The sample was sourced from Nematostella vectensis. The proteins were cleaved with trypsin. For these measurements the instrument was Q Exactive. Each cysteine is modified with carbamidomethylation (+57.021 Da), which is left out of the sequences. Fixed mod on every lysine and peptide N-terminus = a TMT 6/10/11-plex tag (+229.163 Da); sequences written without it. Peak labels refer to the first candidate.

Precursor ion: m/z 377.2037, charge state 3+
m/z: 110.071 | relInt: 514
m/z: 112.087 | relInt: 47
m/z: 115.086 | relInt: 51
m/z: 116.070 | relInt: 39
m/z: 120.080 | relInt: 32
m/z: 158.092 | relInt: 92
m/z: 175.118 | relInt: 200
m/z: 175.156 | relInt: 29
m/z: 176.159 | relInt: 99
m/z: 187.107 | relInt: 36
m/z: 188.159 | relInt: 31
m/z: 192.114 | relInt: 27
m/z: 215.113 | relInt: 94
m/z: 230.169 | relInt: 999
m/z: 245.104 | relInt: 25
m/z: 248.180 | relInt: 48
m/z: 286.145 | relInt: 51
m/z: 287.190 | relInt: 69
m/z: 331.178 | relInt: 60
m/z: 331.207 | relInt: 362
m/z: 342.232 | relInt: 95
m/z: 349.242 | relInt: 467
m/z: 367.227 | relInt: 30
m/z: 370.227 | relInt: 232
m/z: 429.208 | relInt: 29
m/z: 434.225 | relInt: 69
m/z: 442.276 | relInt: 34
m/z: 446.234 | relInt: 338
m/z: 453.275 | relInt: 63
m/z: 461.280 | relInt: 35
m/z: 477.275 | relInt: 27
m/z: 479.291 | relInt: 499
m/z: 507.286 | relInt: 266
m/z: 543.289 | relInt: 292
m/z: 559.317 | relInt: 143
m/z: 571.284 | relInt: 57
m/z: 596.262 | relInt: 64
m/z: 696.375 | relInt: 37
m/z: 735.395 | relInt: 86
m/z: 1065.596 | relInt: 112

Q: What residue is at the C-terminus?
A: R, arginine.

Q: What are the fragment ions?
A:
y1	175.118
y3	331.207
y4	446.234
y5	559.317
y6	696.375
b1	287.190
b2	434.225
b3	571.284
b3(2+)	286.145
y1-NH3	158.092
y2-NH3	215.113
y4-NH3	429.208
b2-CH4SO	370.227
b3-CH4SO	507.286
b5-CH4SO	735.395
a3	543.289
immonium H	110.071
immonium R-NH3	112.087
cleaved tag	230.169

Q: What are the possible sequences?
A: GM[Oxidation]HLDVGR (very strong, 99%)

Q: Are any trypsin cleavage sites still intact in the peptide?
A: It has none.

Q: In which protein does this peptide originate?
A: beta-N-acetylhexosaminidase (NEMVEDRAFT_v1g241973, A7S0E8), residues 304 to 311; number of other genes with the same peptide: 1.

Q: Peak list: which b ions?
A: b1, b2 and b3.